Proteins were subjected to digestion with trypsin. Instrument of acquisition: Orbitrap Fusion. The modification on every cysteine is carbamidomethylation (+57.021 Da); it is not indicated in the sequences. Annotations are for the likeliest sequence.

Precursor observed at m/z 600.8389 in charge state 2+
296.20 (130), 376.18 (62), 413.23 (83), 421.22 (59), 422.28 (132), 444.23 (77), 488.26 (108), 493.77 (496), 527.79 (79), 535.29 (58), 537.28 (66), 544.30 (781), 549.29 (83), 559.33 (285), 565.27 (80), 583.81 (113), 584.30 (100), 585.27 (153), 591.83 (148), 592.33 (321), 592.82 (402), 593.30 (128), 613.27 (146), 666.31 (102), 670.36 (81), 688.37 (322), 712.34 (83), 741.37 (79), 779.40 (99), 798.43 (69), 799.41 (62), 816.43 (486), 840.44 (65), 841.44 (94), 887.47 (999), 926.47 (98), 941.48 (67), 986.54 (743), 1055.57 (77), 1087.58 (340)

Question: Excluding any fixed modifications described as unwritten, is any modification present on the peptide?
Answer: No modifications to list.

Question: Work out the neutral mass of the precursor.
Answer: 1199.663 Da, from (m/z − 1.00728) × 2.

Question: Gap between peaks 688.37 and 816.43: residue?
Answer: The gap amounts to 128.06; the matching residue is glutamine (Q) at residue mass 128.06.

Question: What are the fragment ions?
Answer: 296.20: b3-H2O, 422.28: y3, 444.23: y7++, 493.77: y8++, 535.29: y9-H2O++, 544.30: y9++, 559.33: y4, 591.83: precursor-H2O++, 592.33: precursor-NH3++, 670.36: y5-H2O, 688.37: y5, 779.40: b7, 798.43: y6-H2O, 799.41: y6-NH3, 816.43: y6, 887.47: y7, 926.47: b8, 986.54: y8, 1087.58: y9

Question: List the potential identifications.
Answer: ITVAQEHFKK (0.99)